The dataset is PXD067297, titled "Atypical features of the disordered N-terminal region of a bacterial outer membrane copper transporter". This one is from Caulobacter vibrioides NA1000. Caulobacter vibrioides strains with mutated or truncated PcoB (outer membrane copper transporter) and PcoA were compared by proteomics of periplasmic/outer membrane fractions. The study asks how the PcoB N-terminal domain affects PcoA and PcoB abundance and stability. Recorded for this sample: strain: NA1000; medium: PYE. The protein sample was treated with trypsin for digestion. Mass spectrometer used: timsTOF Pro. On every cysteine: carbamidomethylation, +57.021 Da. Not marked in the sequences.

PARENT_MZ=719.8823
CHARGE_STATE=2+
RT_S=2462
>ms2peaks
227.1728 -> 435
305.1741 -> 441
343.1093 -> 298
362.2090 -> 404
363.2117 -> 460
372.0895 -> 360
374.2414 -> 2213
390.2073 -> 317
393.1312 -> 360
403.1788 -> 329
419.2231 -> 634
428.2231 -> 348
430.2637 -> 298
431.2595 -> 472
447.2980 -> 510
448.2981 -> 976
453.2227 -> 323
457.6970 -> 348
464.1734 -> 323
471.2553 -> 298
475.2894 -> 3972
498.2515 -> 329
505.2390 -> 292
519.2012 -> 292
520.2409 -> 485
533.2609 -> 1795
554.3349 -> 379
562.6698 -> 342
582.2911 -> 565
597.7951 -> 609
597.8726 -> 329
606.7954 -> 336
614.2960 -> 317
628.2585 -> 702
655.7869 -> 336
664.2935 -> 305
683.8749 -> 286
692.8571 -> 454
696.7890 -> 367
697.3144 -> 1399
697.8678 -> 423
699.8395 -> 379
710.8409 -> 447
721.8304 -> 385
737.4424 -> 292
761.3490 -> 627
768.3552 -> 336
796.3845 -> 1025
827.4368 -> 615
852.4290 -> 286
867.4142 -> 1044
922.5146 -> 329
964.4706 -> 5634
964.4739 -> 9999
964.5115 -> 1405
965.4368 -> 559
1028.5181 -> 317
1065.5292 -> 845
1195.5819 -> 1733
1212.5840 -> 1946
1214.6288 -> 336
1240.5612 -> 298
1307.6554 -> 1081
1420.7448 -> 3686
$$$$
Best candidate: LLFTPAVDYNTGK
Confidence: 0.99
Formula: C67H103N15O20 | Theoretical neutral mass: 1437.7504 Da | Precursor mass error: -0.2 ppm | Intensity explained: 50% | Backbone bonds with an ion: 8 of 12 | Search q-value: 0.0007 | Observed mass: 1437.750 Da
Peak identities:
227.1728 b2
362.2090 int. LFT
374.2414 b3
419.2231 y4
447.2980 a4
475.2894 b4
533.2609 y10^2
554.3349 b5-H2O
582.2911 y5
597.7951 y11-H2O^2
606.7954 y11^2
697.3144 y6
796.3845 y7
867.4142 y8
964.4739 y9
1065.5292 y10
1212.5840 y11
1307.6554 y12-H2O